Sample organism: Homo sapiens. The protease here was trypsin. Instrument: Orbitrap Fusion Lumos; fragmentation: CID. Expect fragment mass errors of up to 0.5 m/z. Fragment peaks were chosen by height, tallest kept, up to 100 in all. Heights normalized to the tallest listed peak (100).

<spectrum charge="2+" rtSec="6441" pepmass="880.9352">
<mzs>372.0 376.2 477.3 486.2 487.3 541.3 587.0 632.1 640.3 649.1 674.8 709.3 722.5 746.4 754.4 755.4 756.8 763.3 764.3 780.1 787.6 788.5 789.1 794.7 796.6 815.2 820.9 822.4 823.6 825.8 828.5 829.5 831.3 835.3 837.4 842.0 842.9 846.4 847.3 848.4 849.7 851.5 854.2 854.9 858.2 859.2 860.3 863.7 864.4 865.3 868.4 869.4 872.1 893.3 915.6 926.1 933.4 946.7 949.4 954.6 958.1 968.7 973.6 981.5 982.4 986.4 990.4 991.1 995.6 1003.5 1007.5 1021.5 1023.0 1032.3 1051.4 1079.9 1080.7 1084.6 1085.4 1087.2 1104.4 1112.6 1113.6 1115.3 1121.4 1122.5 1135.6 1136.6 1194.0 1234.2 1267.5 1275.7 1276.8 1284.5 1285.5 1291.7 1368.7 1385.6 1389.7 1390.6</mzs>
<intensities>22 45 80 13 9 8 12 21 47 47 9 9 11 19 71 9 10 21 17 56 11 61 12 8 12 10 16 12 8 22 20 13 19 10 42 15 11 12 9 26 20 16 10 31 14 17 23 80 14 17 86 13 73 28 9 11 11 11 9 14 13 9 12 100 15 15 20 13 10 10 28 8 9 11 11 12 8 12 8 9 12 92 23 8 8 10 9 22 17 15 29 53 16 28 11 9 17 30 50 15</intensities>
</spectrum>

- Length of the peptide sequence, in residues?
  It contains 12 residues.

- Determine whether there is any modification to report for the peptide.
  Yes, the peptide has a TMT 6/10/11-plex tag on K12.

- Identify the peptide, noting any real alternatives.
  NAWNYMLNNYTK[TMT6plex]
P(correct): 99%
Could also be: -

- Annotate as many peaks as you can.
  372.0 b3 | 376.2 y1 | 477.3 y2 | 486.2 b4 | 632.1 b5-NH3 | 640.3 y3 | 649.1 b5 | 754.4 y4 | 755.4 y4 isotope | 788.5 y10 2+ | 868.4 y5 | 869.4 y5 isotope | 872.1 precursor-H2O 2+ | 893.3 b7 | 981.5 y6 | 982.4 y6 isotope | 990.4 b8-NH3 | 1007.5 b8 | 1104.4 b9-NH3 | 1112.6 y7 | 1113.6 y7 isotope | 1121.4 b9 | 1267.5 b10-NH3 | 1275.7 y8 | 1276.8 y8 isotope | 1284.5 b10 | 1285.5 b10 isotope | 1385.6 b11 | 1389.7 y9 | 1390.6 y9 isotope

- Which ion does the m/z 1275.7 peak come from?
  That's y8 at m/z 1275.7, in other words the last 8 residues (YMLNNYTK), charge 1+.

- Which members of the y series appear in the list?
  y1, y2, y3, y4, y5, y6, y7, y8, y9 and y10.